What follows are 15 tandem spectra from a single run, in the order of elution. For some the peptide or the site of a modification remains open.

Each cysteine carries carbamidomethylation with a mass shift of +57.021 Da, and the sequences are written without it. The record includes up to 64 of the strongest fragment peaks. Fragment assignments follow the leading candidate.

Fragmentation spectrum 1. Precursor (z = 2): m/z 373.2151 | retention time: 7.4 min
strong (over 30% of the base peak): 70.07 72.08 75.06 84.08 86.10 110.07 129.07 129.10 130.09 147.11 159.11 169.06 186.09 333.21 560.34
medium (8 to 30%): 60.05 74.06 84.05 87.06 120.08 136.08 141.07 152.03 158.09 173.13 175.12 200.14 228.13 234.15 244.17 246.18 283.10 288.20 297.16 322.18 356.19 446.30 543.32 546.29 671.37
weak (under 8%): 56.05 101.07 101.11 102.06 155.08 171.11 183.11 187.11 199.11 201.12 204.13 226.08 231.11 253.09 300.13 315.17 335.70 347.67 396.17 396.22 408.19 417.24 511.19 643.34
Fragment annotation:
y_1 147.11
y_2 246.18
y_3 333.21
y_4 446.30
y_5 560.34
b_2 186.09
b_3 300.13
y_1-H2O 129.10
y_1-NH3 130.09
y_5-NH3 543.32
y_6-NH3 671.37
y_6-H2O 2+ 335.70
b_2-NH3 169.06
b_3-NH3 283.10
a_2 158.09
int. NLS-H2O 297.16
int. NLS 315.17
Imm-S 60.05
Imm-V 72.08
Imm-Q-NH3 84.05
Imm-K-NH3 84.08
Imm-L/I 86.10
Imm-N 87.06
Imm-Q 101.07
Imm-K 101.11
Rank 1: GQNLSVK, very high, 99%

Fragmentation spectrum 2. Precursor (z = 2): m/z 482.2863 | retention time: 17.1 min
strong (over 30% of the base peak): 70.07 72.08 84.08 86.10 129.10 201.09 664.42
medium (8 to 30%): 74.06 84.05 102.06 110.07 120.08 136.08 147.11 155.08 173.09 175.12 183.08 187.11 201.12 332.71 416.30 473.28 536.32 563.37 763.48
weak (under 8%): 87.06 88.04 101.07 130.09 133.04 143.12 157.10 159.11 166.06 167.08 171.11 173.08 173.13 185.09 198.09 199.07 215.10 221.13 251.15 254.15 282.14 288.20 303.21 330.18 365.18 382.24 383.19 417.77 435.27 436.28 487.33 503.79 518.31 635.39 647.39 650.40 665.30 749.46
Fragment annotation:
y_1 147.11
y_2 303.21
y_3 416.30
y_4 563.37
y_5 664.42
y_5 2+ 332.71
y_6 763.48
y_6 2+ 382.24
y_7 2+ 417.77
b_2 201.09
y_1-H2O 129.10
y_1-NH3 130.09
y_5-NH3 647.39
b_2-H2O 183.08
b_3-H2O 282.14
b_4-H2O 383.19
a_1 102.06
a_2 173.09
prec-H2O 2+ 473.28
int. AV-CO 143.12
int. AV 171.11
int. VT-CO 173.13
int. VT 201.12
int. TFLR 518.31
Imm-V 72.08
Imm-T 74.06
Imm-E-H2O 84.05
Imm-K-NH3 84.08
Imm-L/I 86.10
Imm-F 120.08
Rank 1: EAVTFLRK, very high, 99%

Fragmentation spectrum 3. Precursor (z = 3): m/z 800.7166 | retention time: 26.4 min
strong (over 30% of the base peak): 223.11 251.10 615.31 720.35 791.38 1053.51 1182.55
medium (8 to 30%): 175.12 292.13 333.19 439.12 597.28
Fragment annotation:
y_1 175.12
y_3 333.19
y_6 720.35
y_7 791.38
y_9 1053.51
y_10 1182.55
b_2 251.10
a_2 223.11
int. YQ 292.13
Rank 1: YSYQYTVANKEYVAYSHTGR, high, 90%

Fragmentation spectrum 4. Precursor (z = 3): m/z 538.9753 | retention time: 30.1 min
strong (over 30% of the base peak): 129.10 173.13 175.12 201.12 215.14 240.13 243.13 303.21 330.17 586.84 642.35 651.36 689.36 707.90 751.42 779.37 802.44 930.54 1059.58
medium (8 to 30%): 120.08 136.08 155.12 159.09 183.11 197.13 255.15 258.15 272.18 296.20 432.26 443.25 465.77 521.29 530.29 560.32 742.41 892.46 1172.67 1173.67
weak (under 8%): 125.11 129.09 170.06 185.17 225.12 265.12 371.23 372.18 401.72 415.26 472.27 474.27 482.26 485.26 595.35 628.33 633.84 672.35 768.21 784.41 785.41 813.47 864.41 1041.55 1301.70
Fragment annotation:
y_1 175.12
y_5 689.36
y_6 802.44
y_6 2+ 401.72
y_10 1172.67
y_10 2+ 586.84
b_2 243.13
b_3 330.17
b_4 443.25
b_8 813.47
y_6-NH3 785.41
b_2-H2O 225.12
a_2 215.14
a_4 415.26
int. AIVS 371.23
Imm-F 120.08
y_10 isotope 1173.67
Rank 1: [Acetyl]-SLSLAIVSLMVHFR, moderate, 75%; alternatively [Acetyl]-SLSLIAVSLMVHFR, very low, 15%
Two adjacent residues could be the other way round.

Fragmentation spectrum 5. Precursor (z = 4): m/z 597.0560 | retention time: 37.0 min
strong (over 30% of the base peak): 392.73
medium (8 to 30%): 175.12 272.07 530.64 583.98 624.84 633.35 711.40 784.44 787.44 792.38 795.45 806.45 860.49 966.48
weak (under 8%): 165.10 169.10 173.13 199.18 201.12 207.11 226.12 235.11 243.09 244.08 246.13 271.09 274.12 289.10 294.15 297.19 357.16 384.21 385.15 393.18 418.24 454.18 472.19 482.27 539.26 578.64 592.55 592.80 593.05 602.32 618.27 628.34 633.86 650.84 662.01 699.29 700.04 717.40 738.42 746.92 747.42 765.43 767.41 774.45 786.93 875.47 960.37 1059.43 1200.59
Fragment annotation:
y_1 175.12
y_6 784.44
y_6 2+ 392.73
y_12 2+ 711.40
y_13 2+ 746.92
y_14 2+ 795.45
y_14 3+ 530.64
y_15 2+ 875.47
y_15 3+ 583.98
y_17 3+ 662.01
b_2 289.10
y_6-NH3 767.41
y_6-NH3 2+ 384.21
y_10-NH3 2+ 624.84
y_14-NH3 2+ 786.93
b_2-H2O 271.09
b_2-NH3 272.07
b_3-NH3 385.15
b_4-NH3 472.19
b_5-H2O 618.27
b_14-H2O 2+ 792.38
prec-H2O 4+ 592.55
prec-NH3 4+ 592.80
int. PA 169.10
int. LS-CO 173.13
int. LS 201.12
int. SF-CO 207.11
int. PAG 226.12
int. SF 235.11
int. CL-CO 246.13
int. CL 274.12
int. PIRD 482.27
prec-NH3 4+ isotope 593.05
y_13 2+ isotope 747.42
Rank 1: QCLSFCPAGVPIRDPNIRER, high, 90%

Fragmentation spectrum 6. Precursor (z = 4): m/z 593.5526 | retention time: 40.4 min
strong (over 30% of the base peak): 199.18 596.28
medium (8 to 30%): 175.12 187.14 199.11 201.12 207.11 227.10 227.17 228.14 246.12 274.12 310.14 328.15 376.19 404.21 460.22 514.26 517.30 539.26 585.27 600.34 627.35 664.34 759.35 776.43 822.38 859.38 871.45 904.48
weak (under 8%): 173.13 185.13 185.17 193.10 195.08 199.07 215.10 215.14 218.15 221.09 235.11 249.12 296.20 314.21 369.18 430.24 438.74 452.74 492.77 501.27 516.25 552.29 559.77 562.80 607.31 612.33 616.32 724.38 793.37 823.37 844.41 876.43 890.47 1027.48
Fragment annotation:
y_2 218.15
y_4 404.21
y_5 517.30
y_6 664.34
y_7 793.37
y_9 1027.48
b_7 904.48
b_7 2+ 452.74
b_8 2+ 501.27
b_10 2+ 616.32
y_2-NH3 201.12
y_6-CH4SO 600.34
b_10-H2O 2+ 607.31
Rank 1: FKKEEEIPETISFEM[Oxidation]LDAAK, high, 90%

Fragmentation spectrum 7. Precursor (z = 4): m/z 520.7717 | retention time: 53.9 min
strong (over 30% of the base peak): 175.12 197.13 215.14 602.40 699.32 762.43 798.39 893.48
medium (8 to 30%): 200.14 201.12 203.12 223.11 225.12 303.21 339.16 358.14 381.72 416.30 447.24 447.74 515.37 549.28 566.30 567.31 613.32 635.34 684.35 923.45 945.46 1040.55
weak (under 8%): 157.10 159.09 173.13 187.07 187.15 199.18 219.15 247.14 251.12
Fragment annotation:
y_1 175.12
y_2 303.21
y_3 416.30
y_4 515.37
y_5 602.40
y_6 762.43
y_6 2+ 381.72
y_7 893.48
y_7 2+ 447.24
y_8 1040.55
y_15 3+ 613.32
y_3-NH3 2+ 200.14
b_2-H2O 225.12
b_3-H2O 339.16
b_5-H2O 566.30
b_8-H2O 923.45
a_2 215.14
int. VF-CO 219.15
int. VF 247.14
int. PME 358.14
y_7 2+ isotope 447.74
Rank 1: ELNARPMEVFMCSVLKR, very high, 99%

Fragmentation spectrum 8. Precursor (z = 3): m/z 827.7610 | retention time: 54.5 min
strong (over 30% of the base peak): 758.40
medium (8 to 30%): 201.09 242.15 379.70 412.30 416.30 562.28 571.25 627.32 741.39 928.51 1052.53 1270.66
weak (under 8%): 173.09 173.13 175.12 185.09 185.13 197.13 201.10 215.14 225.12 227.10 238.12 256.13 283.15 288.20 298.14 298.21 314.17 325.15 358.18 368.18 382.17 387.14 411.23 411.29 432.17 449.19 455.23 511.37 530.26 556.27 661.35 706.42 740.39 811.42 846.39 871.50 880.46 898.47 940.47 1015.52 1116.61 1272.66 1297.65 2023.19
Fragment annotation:
y_1 175.12
y_3 449.19
y_4 562.28
y_5 661.35
y_6 758.40
y_6 2+ 379.70
y_7 871.50
y_8 928.51
y_9 1015.52
y_12 1270.66
b_2 201.09
b_3 314.17
b_4 411.23
b_9 940.47
y_3-NH3 432.17
y_12-NH3 2+ 627.32
a_2 173.09
int. SP 185.09
int. AI 185.13
int. PV 197.13
int. ASP-H2O 238.12
int. ASP 256.13
int. PPY 358.18
int. PPPY 455.23
int. PPYTA 530.26
Rank 1: AELPPPYTAIASPGTSGIPVINCR, high, 90%

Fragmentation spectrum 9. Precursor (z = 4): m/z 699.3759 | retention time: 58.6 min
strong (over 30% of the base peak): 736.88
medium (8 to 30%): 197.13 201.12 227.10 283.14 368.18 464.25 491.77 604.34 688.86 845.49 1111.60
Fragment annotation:
y_6 604.34
y_8 845.49
y_9 2+ 491.77
y_10 1111.60
y_13 2+ 736.88
int. LS 201.12
Rank 1: GKPAVAALGDLTDLPTYEHIQAALSSR, low, 60%

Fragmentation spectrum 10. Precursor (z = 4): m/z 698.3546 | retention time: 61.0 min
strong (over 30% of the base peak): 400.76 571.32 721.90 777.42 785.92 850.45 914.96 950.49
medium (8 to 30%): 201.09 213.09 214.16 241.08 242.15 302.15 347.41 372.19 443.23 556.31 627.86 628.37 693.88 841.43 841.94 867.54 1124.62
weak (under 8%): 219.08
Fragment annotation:
y_7 2+ 400.76
y_10 2+ 571.32
y_11 2+ 627.86
y_13 2+ 721.90
y_14 2+ 785.92
y_15 2+ 850.45
y_16 2+ 914.96
y_17 2+ 950.49
b_2 242.15
y_10-NH3 1124.62
y_14-NH3 2+ 777.42
y_15-H2O 2+ 841.43
y_15-NH3 2+ 841.94
b_3-NH3 372.19
b_4-NH3 443.23
b_5-NH3 556.31
a_2 214.16
int. AE 201.09
int. GML 302.15
y_11 2+ isotope 628.37
Rank 1: QLFALSCAAEEQGMLPEDLSGVIRR, high, 90%

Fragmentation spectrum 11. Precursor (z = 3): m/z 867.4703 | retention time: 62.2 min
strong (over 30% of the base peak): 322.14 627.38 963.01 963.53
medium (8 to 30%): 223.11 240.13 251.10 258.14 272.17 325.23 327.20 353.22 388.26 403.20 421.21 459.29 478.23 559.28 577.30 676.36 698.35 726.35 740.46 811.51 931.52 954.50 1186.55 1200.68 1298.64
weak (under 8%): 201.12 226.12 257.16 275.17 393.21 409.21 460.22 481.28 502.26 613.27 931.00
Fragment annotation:
y_2 275.17
y_3 388.26
y_4 459.29
y_6 627.38
y_7 740.46
y_8 811.51
y_19 2+ 963.01
b_2 251.10
b_3 322.14
b_4 421.21
b_6 577.30
b_7 676.36
y_2-H2O 257.16
y_2-NH3 258.14
y_19-NH3 2+ 954.50
b_4-H2O 403.20
b_5-H2O 502.26
b_6-H2O 559.28
a_2 223.11
a_4 393.21
int. GPA 226.12
int. PAA 240.13
int. AVVG 327.20
int. VGVP 353.22
int. VPPD 409.21
int. PPDVM[Oxidation]G 613.27
Rank 1: SYAVVGVPPDVM[Oxidation]GIGPAYAIPAALQK, high, 90%

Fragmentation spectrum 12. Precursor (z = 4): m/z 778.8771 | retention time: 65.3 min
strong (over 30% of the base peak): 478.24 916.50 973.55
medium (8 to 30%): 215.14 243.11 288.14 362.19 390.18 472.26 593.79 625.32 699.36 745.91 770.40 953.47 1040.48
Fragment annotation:
y_4 478.24
y_5 625.32
y_9 1040.48
b_6 699.36
b_7 770.40
b_10 2+ 593.79
Rank 1: KQVEVDAQQCMLEILDTAGTEQFTAMR, low, 60%

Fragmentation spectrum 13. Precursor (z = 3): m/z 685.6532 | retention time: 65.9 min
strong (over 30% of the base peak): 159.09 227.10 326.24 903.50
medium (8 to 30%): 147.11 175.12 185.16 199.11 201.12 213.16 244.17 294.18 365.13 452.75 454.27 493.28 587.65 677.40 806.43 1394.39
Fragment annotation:
y_1 147.11
y_2 294.18
y_4 493.28
y_6 677.40
y_8 903.50
b_3 365.13
int. PE-CO 199.11
int. PE 227.10
Imm-W 159.09
Rank 1: FGCFQWYYPELAAQFK, high, 90%

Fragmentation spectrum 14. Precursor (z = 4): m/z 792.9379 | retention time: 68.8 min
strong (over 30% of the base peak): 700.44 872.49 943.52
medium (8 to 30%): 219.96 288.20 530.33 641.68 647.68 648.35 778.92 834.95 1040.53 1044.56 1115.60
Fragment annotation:
y_2 288.20
y_4 530.33
y_6 700.44
y_8 872.49
y_9 943.52
y_10 1044.56
y_11 1115.60
b_17 2+ 834.95
b_20 3+ 647.68
b_14-H2O 2+ 648.35
Rank 1: KAAIISAEGDSKAAELIANSLATAGDGLIELR, high, 90%

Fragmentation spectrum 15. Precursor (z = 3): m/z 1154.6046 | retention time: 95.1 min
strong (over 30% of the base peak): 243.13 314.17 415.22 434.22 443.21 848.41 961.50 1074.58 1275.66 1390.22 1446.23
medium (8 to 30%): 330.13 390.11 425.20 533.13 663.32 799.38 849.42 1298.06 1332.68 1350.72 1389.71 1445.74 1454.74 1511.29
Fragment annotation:
y_4 434.22
y_6 663.32
y_8 848.41
y_9 961.50
y_10 1074.58
y_12 1350.72
y_22 2+ 1275.66
y_24 2+ 1389.71
b_2 243.13
b_3 314.17
b_4 443.21
b_7 799.38
b_4-H2O 425.20
a_4 415.22
int. EAE 330.13
int. CND 390.11
y_24 2+ isotope 1390.22
Rank 1: IEAELQDICNDVLELLDKYLILNATQAESK, high, 90%

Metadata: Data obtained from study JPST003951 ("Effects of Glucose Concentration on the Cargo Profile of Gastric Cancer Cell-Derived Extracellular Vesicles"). The sample analysed here came from Mus musculus. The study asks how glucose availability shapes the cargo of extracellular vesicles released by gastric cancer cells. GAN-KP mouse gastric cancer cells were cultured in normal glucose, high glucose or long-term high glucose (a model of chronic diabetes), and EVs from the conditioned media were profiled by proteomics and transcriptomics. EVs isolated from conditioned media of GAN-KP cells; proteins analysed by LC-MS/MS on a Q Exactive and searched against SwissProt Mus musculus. Digestion protease: trypsin. Measurements were performed with Q Exactive as the instrument.